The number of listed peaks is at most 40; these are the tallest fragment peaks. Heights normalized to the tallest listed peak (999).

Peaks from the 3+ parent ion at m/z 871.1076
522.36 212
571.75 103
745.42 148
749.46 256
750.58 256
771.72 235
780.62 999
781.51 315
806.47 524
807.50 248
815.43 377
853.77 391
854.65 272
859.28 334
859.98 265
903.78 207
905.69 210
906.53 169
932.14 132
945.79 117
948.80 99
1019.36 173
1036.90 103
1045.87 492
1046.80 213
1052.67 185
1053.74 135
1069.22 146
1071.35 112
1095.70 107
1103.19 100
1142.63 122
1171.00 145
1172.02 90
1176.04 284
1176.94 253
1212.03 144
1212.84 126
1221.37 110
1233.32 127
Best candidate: unassigned
Precursor neutral mass: 2610.301 Da

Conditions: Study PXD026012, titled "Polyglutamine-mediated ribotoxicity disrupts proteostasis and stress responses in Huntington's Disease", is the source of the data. Species in the dataset: Homo sapiens and Mus musculus. Sample conditions: method: CID, ion trap MS/MS peak list (MaxQuant). Proteins were subjected to digestion with trypsin. Fragment masses are of low resolution, good to about 0.5 m/z.